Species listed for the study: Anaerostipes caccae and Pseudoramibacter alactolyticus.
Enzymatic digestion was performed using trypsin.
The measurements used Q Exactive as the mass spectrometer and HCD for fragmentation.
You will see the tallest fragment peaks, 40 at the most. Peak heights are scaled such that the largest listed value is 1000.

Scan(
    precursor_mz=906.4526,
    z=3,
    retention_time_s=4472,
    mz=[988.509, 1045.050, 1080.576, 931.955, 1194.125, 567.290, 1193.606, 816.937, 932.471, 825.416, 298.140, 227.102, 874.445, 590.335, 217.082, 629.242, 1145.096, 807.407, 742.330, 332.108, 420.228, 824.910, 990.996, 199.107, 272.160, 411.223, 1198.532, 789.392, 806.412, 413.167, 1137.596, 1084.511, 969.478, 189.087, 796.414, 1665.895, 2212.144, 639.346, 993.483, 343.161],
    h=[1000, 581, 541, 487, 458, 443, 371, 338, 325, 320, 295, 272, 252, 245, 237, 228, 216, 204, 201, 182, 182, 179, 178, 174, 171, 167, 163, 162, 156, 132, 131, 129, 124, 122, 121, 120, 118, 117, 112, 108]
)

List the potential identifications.
SEDPEAILDDIEAAVRPITDQYTR (confidence 0.99)

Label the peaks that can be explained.
y4 = 567.290; y8 = 993.483; y14(2+) = 816.937; y15(2+) = 874.445; y16(2+) = 931.955; y17(2+) = 988.509; y18(2+) = 1045.050; y19(2+) = 1080.576; y20(2+) = 1145.096; y21(2+) = 1193.606; b2 = 217.082; b3 = 332.108; b6 = 629.242; b7 = 742.330; b11 = 1198.532; a2 = 189.087; internal PE-28 = 199.107; internal PE = 227.102; internal PEA = 298.140; internal PEAI = 411.223; internal DPEA = 413.167

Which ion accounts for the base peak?
m/z 988.509 represents y17(2+), namely the last 17 residues (LDDIEAAVRPITDQYTR), charge 2+.

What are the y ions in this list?
y4, y8, y14, y15, y16, y17, y18, y19, y20 and y21.

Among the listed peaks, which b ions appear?
b2, b3, b6, b7 and b11.

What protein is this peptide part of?
UDP-N-acetylmuramyl-tripeptide synthetase (murE, E6MGL1, Pseudoramibacter alactolyticus), residues 438 to 461.